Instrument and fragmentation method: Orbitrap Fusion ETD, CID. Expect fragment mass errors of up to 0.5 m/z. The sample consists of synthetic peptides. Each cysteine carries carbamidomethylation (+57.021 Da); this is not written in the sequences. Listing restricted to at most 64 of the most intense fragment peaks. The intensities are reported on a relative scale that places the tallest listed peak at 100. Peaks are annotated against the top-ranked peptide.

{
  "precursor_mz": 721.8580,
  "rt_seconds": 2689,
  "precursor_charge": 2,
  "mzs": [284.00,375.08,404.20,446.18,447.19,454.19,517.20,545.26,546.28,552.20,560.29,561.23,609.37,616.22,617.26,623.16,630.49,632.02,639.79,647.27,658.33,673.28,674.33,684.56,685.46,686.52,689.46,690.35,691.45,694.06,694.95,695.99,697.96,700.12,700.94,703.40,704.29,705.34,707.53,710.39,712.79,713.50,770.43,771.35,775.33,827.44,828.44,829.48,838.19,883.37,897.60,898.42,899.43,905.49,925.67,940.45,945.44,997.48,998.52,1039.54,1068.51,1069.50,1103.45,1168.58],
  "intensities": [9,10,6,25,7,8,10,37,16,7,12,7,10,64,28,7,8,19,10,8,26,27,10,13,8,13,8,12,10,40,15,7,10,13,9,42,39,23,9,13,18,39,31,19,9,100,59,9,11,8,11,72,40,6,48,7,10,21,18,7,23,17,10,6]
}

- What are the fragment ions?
  b3 at 375.08 | y3 at 404.20 | b4 at 446.18 | b4 iso1 at 447.19 | a5 at 517.20 | b5 at 545.26 | b5 iso1 at 546.28 | y5 at 560.29 | b6 at 616.22 | b6 iso1 at 617.26 | b7 or y6 at 673.28 | precursor-H2O^2+ at 712.79 | y7 at 770.43 | y7 iso1 at 771.35 | y8 at 827.44 | y8 iso1 at 828.44 | b9 at 883.37 | y9 at 898.42 | y9 iso1 at 899.43 | b10 at 940.45 | y10 at 997.48 | b11 at 1039.54 | y11 at 1068.51 | y11 iso1 at 1069.50

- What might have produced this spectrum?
  DCVAVAGPLGVTHF (prob. 0.99)

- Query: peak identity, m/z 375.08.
  m/z 375.08 corresponds to b3, i.e. the first 3 residues (DCV), charge 1+.

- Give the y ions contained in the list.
  y3, y5, y7, y8, y9, y10 and y11.

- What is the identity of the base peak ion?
  Ion: y8. m/z: 827.44. Corresponds to the last 8 residues (GPLGVTHF), charge 1+.

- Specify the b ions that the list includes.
  b3, b4, b5, b6, b9, b10 and b11.